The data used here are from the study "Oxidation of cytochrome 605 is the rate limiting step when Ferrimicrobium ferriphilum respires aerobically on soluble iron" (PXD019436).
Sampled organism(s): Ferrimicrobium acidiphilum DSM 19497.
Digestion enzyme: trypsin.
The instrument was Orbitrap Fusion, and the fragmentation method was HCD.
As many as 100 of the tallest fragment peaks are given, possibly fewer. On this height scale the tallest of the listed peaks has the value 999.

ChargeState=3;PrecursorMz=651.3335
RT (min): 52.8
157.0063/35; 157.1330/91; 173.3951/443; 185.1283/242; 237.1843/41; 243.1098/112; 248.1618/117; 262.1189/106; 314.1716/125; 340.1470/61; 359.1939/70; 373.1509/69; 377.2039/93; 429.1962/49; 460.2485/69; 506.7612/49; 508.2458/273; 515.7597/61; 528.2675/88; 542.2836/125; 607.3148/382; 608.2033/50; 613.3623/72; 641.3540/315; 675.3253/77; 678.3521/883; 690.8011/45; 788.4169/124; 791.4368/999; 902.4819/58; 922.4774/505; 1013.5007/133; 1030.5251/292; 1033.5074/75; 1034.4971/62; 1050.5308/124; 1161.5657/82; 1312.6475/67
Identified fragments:
- y2 +TK, 248.1618
- y3 +E, 377.2039
- y4 +M, 508.2458
- y5 +V, 607.3148
- y6 +A, 678.3521
- y7 +L, 791.4368
- y8 +M, 922.4774
- y9 +Q, 1050.5308
- b2 +LA, 185.1283
- b3 +E, 314.1716
- b5 +LD, 542.2836
- b6 +V, 641.3540
- b7 +F, 788.4169
- b9 +NQ, 1030.5251
- b10 +M, 1161.5657
- y3-H2O, 359.1939
- y9-NH3, 1033.5074
- b9-NH3, 1013.5007
- a2, 157.1330
- a6, 613.3623
- internal-NQ, 243.1098
- internal-FN, 262.1189
- internal-AELD, 429.1962
Ranking: {"LAELDVFNQMLAVMETK": "99%"}
Calculated monoisotopic mass: 1950.9795 Da | Error: -0.4 ppm | Share of listed intensity explained: 81% | Bonds covered: 13 of 16 | From protein: Hydroxyacylglutathione hydrolase (gloB2, A0A0D8FVA7) | Neutral mass: 1950.979 Da | Stretches of unproven order: L1-A2, L4-D5, T16-K17